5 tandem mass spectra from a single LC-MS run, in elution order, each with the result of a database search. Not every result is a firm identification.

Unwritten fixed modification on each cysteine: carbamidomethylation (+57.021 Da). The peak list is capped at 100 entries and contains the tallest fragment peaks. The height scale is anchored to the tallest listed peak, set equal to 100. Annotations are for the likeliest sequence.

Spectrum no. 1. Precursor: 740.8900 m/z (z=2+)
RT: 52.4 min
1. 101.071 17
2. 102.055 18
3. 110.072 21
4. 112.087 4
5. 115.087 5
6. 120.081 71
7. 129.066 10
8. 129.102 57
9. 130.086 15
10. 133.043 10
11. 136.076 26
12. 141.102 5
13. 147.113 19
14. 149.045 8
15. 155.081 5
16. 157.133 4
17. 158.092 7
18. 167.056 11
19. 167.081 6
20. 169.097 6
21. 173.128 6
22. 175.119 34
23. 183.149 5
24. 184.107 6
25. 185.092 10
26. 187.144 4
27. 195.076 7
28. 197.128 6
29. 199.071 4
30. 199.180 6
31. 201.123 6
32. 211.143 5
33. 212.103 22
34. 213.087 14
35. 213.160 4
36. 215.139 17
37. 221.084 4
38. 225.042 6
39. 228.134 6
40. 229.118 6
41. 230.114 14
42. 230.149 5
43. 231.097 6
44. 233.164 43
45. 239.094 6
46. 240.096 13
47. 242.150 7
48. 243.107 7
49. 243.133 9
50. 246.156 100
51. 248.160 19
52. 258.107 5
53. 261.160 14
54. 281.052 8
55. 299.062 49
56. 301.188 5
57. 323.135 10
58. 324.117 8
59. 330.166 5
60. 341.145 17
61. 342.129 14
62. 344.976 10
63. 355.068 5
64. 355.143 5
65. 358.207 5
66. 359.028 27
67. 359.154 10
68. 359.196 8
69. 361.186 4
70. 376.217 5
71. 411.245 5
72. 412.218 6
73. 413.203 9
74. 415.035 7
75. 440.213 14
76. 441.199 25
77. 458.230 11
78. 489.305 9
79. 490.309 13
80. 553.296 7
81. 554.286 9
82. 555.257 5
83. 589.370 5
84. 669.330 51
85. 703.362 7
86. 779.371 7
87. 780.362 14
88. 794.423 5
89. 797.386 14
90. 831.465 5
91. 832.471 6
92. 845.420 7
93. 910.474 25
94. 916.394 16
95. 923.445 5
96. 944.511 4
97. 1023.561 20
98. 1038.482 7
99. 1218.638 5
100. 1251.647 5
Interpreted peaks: 101.07: a1, 102.06: imm E, 112.09: imm R-NH3, 158.09: y1-NH3, 175.12: y1, 212.10: b2-H2O, 213.09: b2-NH3, 230.11: b2, 246.16: y2, 330.17: int(TEV), 341.15: b3-H2O, 342.13: b3-NH3, 359.15: b3, 361.19: y3, 440.21: b4-H2O, 441.20: b4-NH3, 458.23: b4, 553.30: b5-H2O, 554.29: b5-NH3, 555.26: y5-NH3, 669.33: y6, 780.36: y7-NH3, 797.39: y7, 910.47: y8, 1023.56: b9, 1251.65: y11
First choice: QTEVLLQPNPN[Deamidated]AR (very high)

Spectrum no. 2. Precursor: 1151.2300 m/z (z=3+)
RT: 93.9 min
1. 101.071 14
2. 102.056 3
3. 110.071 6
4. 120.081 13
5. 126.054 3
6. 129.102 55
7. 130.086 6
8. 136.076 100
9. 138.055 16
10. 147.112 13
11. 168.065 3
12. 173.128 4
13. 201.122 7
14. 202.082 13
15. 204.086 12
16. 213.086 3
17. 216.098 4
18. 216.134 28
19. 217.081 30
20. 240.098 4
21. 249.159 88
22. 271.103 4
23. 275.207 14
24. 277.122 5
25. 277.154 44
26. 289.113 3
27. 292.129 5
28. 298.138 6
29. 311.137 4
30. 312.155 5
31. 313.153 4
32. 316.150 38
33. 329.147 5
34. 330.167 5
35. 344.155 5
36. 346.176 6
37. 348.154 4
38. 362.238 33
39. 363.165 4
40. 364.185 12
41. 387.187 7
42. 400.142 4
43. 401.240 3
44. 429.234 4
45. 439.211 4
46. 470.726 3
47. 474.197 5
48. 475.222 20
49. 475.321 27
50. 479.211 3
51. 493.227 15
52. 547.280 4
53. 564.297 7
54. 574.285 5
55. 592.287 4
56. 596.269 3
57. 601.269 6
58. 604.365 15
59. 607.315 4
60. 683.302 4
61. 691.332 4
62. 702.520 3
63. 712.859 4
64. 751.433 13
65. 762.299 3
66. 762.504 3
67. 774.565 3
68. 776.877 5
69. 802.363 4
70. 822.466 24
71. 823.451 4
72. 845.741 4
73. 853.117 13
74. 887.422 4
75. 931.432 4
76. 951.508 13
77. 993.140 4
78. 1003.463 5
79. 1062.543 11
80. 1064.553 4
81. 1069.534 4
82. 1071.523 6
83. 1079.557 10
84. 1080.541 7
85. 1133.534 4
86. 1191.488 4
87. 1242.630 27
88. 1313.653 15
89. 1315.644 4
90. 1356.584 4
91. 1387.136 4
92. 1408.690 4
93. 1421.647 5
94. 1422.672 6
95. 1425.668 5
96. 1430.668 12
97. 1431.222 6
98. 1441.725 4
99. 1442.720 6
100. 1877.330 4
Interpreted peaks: 101.07: imm Q, 102.06: imm E, 120.08: imm F, 129.10: y1-H2O, 130.09: y1-NH3, 136.08: imm Y, 147.11: y1, 173.13: int(LS-CO), 201.12: int(LS), 202.08: int(SN), 216.10: int(SQ), 216.13: int(SK), 217.08: int(SE), 249.16: a2, 271.10: int(SNS-H2O), 275.21: y2, 277.15: b2, 289.11: int(SNS), 292.13: int(YQ), 298.14: int(SEV-H2O), 312.16: int(LSE-H2O), 316.15: int(SEV), 330.17: int(LSE), 344.16: int(SQQ), 346.18: b3-H2O, 348.15: int(EAF), 362.24: y3, 363.17: int(QAY), 364.19: b3, 387.19: int(SEVA), 429.23: int(LSEV), 475.22: b4-H2O, 475.32: y4, 493.23: b4, 574.29: b5-H2O, 604.37: y5, 712.86: y12-NH3²⁺, 751.43: y6, 776.88: y13-NH3²⁺, 822.47: y7, 951.51: y8, 1062.54: y9-NH3, 1071.52: y19-NH3²⁺, 1079.56: y9, 1242.63: y10, 1441.73: y12, 1442.72: y12+i
First choice: YLSEVASGDNKQTTVSNSQQAYQEAFEISKK as its M+1 isotope (moderate) / YLSEVASGDN[Deamidated]KQTTVSNSQQAYQEAFEISKK (very low) / YLSEVASGDNKQ[Deamidated]TTVSNSQQAYQEAFEISKK (very low)

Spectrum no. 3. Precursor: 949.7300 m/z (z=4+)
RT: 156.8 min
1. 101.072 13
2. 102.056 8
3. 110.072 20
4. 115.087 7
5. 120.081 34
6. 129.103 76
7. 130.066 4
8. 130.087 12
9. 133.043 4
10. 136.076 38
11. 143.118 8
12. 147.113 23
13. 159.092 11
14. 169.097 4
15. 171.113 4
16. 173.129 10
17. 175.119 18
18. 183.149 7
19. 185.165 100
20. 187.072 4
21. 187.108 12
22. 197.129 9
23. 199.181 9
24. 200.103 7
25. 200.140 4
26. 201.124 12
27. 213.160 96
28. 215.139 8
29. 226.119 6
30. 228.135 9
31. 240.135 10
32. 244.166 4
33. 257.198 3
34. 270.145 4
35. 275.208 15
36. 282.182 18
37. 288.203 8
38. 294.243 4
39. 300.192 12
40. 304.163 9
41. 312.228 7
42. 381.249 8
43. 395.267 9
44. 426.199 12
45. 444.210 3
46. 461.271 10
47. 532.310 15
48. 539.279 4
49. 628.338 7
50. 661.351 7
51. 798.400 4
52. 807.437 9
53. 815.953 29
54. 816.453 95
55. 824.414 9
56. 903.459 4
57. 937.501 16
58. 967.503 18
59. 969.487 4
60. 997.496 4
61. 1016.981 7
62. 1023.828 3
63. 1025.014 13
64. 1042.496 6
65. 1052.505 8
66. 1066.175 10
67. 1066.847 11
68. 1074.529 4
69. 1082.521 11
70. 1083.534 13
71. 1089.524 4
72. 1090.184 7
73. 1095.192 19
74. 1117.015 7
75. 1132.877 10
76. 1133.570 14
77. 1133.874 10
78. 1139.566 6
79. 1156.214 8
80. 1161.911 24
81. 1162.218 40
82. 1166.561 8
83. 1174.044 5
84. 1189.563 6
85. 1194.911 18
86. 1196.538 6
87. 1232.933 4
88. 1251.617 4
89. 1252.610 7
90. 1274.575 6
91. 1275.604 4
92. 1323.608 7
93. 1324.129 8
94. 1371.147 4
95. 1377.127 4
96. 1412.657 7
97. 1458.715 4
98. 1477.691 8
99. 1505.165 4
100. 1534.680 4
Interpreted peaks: 101.07: imm Q, 102.06: imm E, 129.10: y1-H2O, 130.09: y1-NH3, 136.08: imm Y, 147.11: y1, 185.17: a2, 213.16: b2, 257.20: y2-H2O, 275.21: y2, 282.18: int(LVS-H2O), 300.19: int(LVS), 312.23: b3, 381.25: b4-H2O, 461.27: y4, 532.31: y5, 661.35: y6, 824.41: y7, 937.50: y8, 967.50: y17²⁺, 1025.01: y18²⁺, 1042.50: y28³⁺, 1066.18: y29³⁺, 1082.52: y19²⁺, 1095.19: y30³⁺, 1132.88: y31³⁺, 1194.91: y33³⁺, 1251.62: y11, 1252.61: y11+i, 1477.69: y13-NH3
First choice: VLVSLSAGGRDEGNYLDDALVRQDAQDLYEAGEKK as its M+1 isotope (high)

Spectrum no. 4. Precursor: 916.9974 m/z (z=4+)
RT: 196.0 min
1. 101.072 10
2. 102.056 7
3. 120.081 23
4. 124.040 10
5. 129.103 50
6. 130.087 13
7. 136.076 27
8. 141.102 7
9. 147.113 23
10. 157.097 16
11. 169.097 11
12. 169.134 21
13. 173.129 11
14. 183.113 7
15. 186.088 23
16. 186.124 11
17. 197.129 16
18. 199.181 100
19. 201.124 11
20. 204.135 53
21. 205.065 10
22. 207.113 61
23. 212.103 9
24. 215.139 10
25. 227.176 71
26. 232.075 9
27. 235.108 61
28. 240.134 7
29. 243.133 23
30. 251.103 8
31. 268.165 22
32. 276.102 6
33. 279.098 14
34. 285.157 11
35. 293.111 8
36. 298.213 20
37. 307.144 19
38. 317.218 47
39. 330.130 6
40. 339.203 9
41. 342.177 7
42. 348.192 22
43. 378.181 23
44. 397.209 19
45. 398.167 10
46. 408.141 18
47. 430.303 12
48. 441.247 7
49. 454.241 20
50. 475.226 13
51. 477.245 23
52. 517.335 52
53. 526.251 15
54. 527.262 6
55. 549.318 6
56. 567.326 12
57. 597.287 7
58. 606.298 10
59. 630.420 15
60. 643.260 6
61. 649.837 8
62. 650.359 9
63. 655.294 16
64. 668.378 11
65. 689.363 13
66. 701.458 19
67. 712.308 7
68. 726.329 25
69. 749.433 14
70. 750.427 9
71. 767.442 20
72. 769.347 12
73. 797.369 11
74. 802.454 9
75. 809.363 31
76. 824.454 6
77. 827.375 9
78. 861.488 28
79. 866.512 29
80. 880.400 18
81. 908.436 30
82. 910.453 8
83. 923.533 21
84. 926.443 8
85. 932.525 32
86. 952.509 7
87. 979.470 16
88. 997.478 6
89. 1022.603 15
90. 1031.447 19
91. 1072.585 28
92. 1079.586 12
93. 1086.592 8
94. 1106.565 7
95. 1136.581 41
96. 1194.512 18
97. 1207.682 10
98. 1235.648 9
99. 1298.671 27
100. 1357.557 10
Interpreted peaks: 101.07: imm Q, 102.06: imm E, 129.10: y1-H2O, 130.09: y1-NH3, 147.11: y1, 186.12: y2-H2O, 199.18: a2, 204.14: y2, 227.18: b2, 268.17: int(APV), 276.10: int(GM[Oxidation]A), 285.16: int(VGQ), 298.21: b3, 317.22: y3, 330.13: int(AEE), 339.20: int(APVA), 342.18: int(GVGQ), 397.21: int(PVAE), 430.30: y4, 454.24: int(PNNK), 517.34: y5, 526.25: int(PVAEE), 567.33: int(PNNKI), 630.42: y6, 655.29: int(PVAEEE), 668.38: int(PNNKIT), 701.46: y7, 861.49: y8, 932.53: y9, 952.51: b9, 1072.59: y11-CH4SO, 1106.57: b11-H2O, 1136.58: y11, 1235.65: y12
First choice: LIAPVAEEEATVPNNKITVVGVGQVGM[Oxidation]ACAISILGK (high)

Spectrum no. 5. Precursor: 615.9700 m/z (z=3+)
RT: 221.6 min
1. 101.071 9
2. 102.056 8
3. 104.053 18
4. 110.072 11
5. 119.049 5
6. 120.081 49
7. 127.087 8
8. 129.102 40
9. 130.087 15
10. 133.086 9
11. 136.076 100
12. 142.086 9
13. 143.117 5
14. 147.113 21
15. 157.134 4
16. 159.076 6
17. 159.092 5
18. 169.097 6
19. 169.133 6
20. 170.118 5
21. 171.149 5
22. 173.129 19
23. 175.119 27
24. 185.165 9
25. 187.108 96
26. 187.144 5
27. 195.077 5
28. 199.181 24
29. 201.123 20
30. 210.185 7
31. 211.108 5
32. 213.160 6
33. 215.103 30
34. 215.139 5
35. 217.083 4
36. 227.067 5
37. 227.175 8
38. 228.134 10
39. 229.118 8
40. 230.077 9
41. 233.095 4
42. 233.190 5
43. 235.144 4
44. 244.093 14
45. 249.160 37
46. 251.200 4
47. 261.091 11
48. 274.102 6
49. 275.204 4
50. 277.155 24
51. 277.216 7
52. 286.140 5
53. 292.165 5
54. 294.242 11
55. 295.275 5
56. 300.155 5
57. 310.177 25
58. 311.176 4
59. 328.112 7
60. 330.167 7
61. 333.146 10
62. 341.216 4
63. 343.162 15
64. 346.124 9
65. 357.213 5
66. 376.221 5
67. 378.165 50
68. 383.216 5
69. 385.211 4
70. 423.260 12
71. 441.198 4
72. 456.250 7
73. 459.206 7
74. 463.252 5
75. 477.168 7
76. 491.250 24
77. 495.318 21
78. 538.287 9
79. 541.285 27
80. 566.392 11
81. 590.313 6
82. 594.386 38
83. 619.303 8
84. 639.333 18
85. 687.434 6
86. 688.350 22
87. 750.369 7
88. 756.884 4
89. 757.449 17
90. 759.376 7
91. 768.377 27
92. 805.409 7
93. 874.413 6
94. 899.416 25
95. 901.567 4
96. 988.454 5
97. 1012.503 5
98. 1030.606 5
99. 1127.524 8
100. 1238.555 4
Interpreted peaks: 101.07: imm Q, 102.06: imm E, 104.05: imm M, 129.10: y1-H2O, 130.09: y1-NH3, 136.08: imm Y, 147.11: y1, 187.11: a2, 215.10: b2, 292.17: y2-H2O, 310.18: y2, 328.11: int(ETD-H2O), 330.17: int(TDL), 341.22: int(IVQ), 343.16: int(VQD), 346.12: int(ETD), 376.22: int(VYI), 378.17: b3, 423.26: y3, 459.21: int(ETDL), 463.25: a4, 477.17: int(METD), 491.25: b4, 538.29: y4, 590.31: b5, 639.33: y5, 750.37: y6-H2O, 768.38: y6, 899.42: y7, 1012.50: y8, 1127.52: y9, 1238.56: y10-NH3
First choice: DVYIVQDLMETDLYK as its M+1 isotope (high)

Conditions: Source species: Homo sapiens. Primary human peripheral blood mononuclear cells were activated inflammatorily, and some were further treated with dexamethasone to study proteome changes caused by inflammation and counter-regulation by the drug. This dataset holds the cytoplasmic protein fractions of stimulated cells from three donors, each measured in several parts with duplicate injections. Experimental condition: material: peripheral blood mononuclear cells; treatment: inflammatory stimulation; extract: cytoplasmic protein fraction; method: Q Exactive, shotgun LC-MS/MS. Proteins were cut into peptides with trypsin. Spectra were acquired by HCD fragmentation.